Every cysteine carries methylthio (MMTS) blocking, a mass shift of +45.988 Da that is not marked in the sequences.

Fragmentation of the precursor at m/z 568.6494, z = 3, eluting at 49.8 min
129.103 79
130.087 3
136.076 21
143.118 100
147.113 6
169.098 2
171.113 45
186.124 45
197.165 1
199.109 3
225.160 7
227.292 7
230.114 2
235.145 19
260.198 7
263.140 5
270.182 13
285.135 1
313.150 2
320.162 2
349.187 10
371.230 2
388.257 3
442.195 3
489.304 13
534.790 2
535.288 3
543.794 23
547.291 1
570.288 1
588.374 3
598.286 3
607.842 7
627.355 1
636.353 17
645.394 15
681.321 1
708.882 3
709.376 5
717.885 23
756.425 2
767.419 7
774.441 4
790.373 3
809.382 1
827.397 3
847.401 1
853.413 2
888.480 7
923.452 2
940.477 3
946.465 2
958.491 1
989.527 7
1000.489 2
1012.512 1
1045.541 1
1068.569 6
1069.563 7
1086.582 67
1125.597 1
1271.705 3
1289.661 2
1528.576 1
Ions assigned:
143.118	a2
129.103	y1-H2O
1086.582	y10
186.124	internal GK
171.113	b2
543.794	y10++
717.885	y13++
136.076	imm. Y
235.145	internal VY-CO
636.353	y12++
645.394	y6
489.304	y4
270.182	b3
349.187	internal YGK
989.527	y9
607.842	y11++
767.419	y14++
1069.563	y10-NH3
888.480	y8
260.198	y2
1068.569	y10-H2O
147.113	y1
263.140	internal VY
709.376	y13-NH3++
774.441	y7
588.374	y5
1271.705	y12
130.087	y1-NH3
442.195	internal PTNQ(+0.98)
535.288	y10-H2O++ iso1
388.257	y3
598.286	internal PTNQ(+0.98)GV
708.882	y13-H2O++
199.109	internal PT
534.790	y10-H2O++
230.114	internal TQ
320.162	internal VYG
313.150	internal PTN
371.230	y3-NH3
756.425	y7-H2O
Suggested sequence: GIVYGKPTNQ(+0.98)GVTQLK, probability 0.90 / GIVYGKPTN(+0.98)QGVTQLK, probability 0.05
Positional isomers that this scan does not fully resolve.
Modified residues: deamidation on Q10
Formula: C76H126N20O24
Calculated mass: 1702.9254 Da
Mass error: +0.6 ppm
Matched intensity: 92%
Bond coverage: 14 of 15
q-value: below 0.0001
Stretches of unproven order: G1-I2

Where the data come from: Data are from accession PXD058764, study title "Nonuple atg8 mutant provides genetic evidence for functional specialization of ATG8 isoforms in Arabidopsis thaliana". The material is from Arabidopsis thaliana. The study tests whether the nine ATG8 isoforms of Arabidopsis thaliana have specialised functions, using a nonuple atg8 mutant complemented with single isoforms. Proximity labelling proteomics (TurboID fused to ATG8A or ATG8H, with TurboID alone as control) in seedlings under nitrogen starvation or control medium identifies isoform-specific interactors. Sample details: strain: Col-0; material: seedlings, 7-day-old; extract: streptavidin pull-down of biotinylated proteins, on-bead trypsin digest. Proteolysis was carried out with trypsin. Peptides were fragmented with HCD and the spectra were recorded on Orbitrap Exploris 480.